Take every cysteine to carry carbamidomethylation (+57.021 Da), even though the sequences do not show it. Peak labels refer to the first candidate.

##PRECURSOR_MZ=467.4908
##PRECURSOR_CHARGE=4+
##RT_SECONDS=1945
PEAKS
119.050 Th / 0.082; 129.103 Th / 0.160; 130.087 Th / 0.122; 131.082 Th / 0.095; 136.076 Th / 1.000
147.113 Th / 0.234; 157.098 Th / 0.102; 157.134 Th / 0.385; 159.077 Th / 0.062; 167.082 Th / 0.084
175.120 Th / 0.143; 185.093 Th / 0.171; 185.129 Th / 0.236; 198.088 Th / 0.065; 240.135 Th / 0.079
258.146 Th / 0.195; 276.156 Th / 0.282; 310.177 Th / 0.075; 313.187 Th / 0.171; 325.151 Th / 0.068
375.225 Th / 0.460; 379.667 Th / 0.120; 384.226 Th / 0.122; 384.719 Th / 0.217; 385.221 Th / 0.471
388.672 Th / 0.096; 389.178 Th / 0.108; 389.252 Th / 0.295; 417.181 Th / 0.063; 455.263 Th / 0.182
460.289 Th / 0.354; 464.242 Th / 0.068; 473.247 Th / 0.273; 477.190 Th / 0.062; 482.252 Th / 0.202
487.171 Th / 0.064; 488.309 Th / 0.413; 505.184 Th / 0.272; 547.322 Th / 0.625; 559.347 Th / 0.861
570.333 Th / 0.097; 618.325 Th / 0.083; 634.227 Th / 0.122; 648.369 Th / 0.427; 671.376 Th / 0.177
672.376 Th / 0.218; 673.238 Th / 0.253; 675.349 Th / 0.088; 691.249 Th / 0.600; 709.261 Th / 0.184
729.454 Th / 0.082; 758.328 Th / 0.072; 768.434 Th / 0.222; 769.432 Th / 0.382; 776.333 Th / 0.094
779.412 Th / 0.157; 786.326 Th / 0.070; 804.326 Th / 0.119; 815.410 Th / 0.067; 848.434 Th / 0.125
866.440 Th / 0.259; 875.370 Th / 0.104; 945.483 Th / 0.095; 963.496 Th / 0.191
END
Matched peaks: AS-CO internal at 131.08, Y immonium at 136.08, PS-CO internal at 157.10, a2 at 157.13, AS internal at 159.08, PS-H2O internal at 167.08, y1 at 175.12, PS internal at 185.09, b2 at 185.13, b3 at 313.19, b4 at 384.23, y3 at 389.25, PSMT internal at 417.18, b5 at 455.26, y4 at 460.29, y9-H2O++ at 473.25, y9++ at 482.25, y5 at 547.32, b6 at 618.33, y6 at 648.37, b7 at 675.35, y7 at 779.41, b9-H2O at 815.41, y8-H2O at 848.43, y8 at 866.44, y9-H2O at 945.48, y9 at 963.50
Best match: ALQAAYGASAPSMTSATLR (prob. 99%)
Mods: none
Calculated mass: 1865.9305 Da
Error: +1.9 ppm
Protein match: Aldo-keto reductase family 7 member A3 (AKR7A3, O95154)
Residues: 251-269
Neutral mass: 1865.934 Da
Order not shown by the fragments: A1-L2, A8-A10, T17-L18

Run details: Taxon: Homo sapiens. The enzyme used for digestion was trypsin. Ions fragmented via HCD.